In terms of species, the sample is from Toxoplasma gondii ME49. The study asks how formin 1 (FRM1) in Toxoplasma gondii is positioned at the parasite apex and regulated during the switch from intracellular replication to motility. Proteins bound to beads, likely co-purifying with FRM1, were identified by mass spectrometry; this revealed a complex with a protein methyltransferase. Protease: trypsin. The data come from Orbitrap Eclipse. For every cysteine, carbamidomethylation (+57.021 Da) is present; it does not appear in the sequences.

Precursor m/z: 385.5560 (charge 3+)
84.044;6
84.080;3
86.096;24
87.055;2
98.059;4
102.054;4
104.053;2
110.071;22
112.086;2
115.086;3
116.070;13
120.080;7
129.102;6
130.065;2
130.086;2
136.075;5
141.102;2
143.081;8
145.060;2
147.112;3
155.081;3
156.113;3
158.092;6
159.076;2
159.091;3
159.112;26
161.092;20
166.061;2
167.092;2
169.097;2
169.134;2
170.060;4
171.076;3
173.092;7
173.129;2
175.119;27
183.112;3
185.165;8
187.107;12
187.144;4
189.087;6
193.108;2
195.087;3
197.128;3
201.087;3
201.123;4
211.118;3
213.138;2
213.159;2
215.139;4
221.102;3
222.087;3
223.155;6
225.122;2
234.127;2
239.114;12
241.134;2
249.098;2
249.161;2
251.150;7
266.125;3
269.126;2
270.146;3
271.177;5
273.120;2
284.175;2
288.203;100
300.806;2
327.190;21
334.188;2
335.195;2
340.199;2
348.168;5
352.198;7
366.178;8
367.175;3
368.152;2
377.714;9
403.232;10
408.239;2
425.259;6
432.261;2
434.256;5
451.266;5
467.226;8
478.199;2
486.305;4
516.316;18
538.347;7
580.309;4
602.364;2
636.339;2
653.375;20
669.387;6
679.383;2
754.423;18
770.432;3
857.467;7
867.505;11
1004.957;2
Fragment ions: 175.119 y1 +R | 288.203 y2 +L | 403.232 y3 +D | 516.316 y4 +I | 653.375 y5 +H | 327.190 y5++ | 754.423 y6 +T | 377.714 y6++ | 867.505 y7 +L | 434.256 y7++ | 189.087 b2 +TS | 158.092 y1-NH3 | 271.177 y2-NH3 | 636.339 y5-NH3 | 171.076 b2-H2O | 270.146 b3-H2O | 161.092 a2 | 159.112 int SV-CO | 169.097 int SV-H2O | 185.165 int VL-CO | 187.107 int SV | 187.144 int LT-CO | 197.128 int LT-H2O | 211.118 int TH-CO | 213.159 int VL | 215.139 int LT | 221.102 int TH-H2O | 223.155 int HI-CO | 239.114 int TH | 251.150 int HI | 334.188 int LTH-H2O | 352.198 int LTH | 366.178 int HID | 451.266 int VLTH | 467.226 int THID | 86.096 imm. L/I | 110.071 imm. H | 112.086 imm. R-NH3
Plausible peptides:
- TSVLTHIDLR (weak)
- TSVLTHIDIR (weak)
These differ only by I and L, which have the same mass.